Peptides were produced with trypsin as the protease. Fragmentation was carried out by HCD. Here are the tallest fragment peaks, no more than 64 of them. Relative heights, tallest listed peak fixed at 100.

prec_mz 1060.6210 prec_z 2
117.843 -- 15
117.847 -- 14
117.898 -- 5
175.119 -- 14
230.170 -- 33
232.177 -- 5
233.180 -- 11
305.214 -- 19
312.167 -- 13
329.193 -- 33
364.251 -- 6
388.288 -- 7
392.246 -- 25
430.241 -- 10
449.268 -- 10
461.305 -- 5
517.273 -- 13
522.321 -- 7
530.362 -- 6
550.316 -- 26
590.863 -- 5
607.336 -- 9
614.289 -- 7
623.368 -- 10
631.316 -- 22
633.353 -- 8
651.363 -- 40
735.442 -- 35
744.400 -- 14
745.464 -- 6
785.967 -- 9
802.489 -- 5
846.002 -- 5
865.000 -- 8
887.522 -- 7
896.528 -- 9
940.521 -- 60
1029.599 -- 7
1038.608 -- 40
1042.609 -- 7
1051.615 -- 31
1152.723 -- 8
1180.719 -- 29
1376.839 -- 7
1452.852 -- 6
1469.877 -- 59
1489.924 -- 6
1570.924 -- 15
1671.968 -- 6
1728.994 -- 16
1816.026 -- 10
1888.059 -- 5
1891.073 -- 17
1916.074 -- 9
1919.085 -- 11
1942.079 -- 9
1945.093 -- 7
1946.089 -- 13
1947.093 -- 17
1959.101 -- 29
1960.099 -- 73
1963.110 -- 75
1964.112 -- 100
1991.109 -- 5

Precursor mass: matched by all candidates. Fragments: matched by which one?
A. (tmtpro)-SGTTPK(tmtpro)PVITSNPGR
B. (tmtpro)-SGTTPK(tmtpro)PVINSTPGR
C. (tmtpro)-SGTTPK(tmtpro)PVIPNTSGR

Pick B, (tmtpro)-SGTTPK(tmtpro)PVINSTPGR.

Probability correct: 99%
Interpreted peaks: y1 (175.12), whole tag (305.21), y3-NH3 (312.17), y3 (329.19), a1 (364.25), b1 (392.25), y4 (430.24), b2 (449.27), y5 (517.27), a3 (522.32), int(PK(tmtpro)) (530.36), b3 (550.32), y6-NH3 (614.29), a4 (623.37), y6 (631.32), b4-H2O (633.35), b4 (651.36), y11++ (735.44), y7 (744.40), b9++ (745.46), y12++ (785.97), b10++ (802.49), b11++ (846.00), y14++ (865.00), b12-H2O++ (887.52), b12++ (896.53), y9 (940.52), parent-H2O++ (1051.62), a6 (1152.72), b6 (1180.72), b8 (1376.84), y11-NH3 (1452.85), y11 (1469.88), b9 (1489.92), y12 (1570.92), y13 (1671.97), y14 (1728.99)